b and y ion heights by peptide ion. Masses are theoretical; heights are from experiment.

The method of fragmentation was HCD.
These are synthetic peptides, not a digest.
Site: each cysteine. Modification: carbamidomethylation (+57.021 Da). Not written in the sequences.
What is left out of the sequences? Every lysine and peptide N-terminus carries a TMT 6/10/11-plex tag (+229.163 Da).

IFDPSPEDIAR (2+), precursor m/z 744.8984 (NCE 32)
175.119(120) (y1)
246.156(20) (y2)
343.254(180) (b1)
359.240(250) (y3)
474.267(60) (y4)
490.323(70) (b2)
605.350(859) (b3)
700.362(30) (y6)
787.394(10) (y7)
789.434(110) (b5)
884.447(999) (y8)
999.474(30) (y9)
1015.530(20) (b7)
1130.557(120) (b8)
1146.543(80) (y10)
1243.641(10) (b9)
1314.678(20) (b10)

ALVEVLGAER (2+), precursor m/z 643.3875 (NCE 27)
175.119(599) (y1)
301.207(310) (b1)
414.291(250) (b2)
432.220(70) (y4)
513.360(170) (b3)
545.304(50) (y5)
642.402(470) (b4)
644.373(999) (y6)
741.471(230) (b5)
773.415(140) (y7)
854.555(250) (b6)
872.484(140) (y8)
911.576(100) (b7)
982.613(90) (b8)
985.568(170) (y9)
1111.656(230) (b9)

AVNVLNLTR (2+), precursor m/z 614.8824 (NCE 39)
175.119(779) (y1)
276.167(100) (y2)
301.207(579) (b1)
389.251(80) (y3)
400.276(280) (b2)
503.294(100) (y4)
514.319(659) (b3)
613.387(999) (b4)
616.378(160) (y5)
715.446(100) (y6)
726.471(400) (b5)
829.489(240) (y7)
840.514(500) (b6)
928.557(260) (y8)
953.598(120) (b7)

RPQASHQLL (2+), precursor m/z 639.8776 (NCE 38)
132.102(50) (y1)
245.186(20) (y2)
385.230(40) (b5 2+)
386.271(90) (b1)
453.759(440) (b6 2+)
510.303(30) (y4)
517.788(999) (b7 2+)
574.330(220) (b8 2+)
597.336(30) (y5)
682.420(10) (b4)
769.452(80) (b5)
893.484(20) (y8)
906.511(200) (b6)
1034.569(20) (b7)

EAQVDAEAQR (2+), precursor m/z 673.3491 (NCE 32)
175.119(250) (y1)
303.178(20) (y2)
359.213(260) (b1)
374.215(330) (y3)
430.250(130) (b2)
503.257(30) (y4)
558.308(190) (b3)
574.294(999) (y5)
657.377(150) (b4)
689.321(110) (y6)
772.404(969) (b5)
788.390(100) (y7)
843.441(140) (b6)
916.448(110) (y8)
972.484(420) (b7)
987.485(300) (y9)
1043.521(190) (b8)
1171.579(150) (b9)

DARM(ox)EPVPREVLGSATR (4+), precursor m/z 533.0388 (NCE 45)
175.119(719) (y1)
276.167(60) (y2)
286.671(360) (b3 2+)
345.197(999) (b1)
347.204(80) (y3)
360.189(20) (b4 2+)
416.234(200) (b2)
424.710(50) (b5 2+)
434.236(100) (y4)
473.237(60) (b6 2+)
491.257(579) (y5)
494.780(20) (y9 2+)
509.271(30) (b11 3+)
522.771(60) (b7 2+)
543.307(320) (y10 2+)
572.335(10) (b3)
592.841(50) (y11 2+)
604.341(290) (y6)
641.367(539) (y12 2+)
703.410(120) (y7)
705.889(50) (y13 2+)
832.452(100) (y8)

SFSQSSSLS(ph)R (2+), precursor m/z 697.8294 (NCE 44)
175.119(999) (y1)
317.202(579) (b1)
464.271(390) (b2)
551.303(410) (b3)
679.361(380) (b4)
766.393(220) (b5)
853.425(140) (b6)
940.457(70) (b7)

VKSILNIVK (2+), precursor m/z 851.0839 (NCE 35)
329.239(220) (b1)
376.276(999) (y1)
443.810(30) (b4 2+)
475.344(370) (y2)
500.352(50) (b5 2+)
557.373(350) (b6 2+)
588.428(120) (y3)
613.915(210) (b7 2+)
663.450(190) (b8 2+)
686.497(250) (b2)
686.968(250) (y8 2+)
702.471(200) (y4)
773.529(270) (b3)
815.555(250) (y5)
886.613(280) (b4)
928.639(110) (y6)
999.697(240) (b5)
1015.671(270) (y7)
1113.740(500) (b6)
1226.824(440) (b7)
1325.892(460) (b8)
1372.929(210) (y8)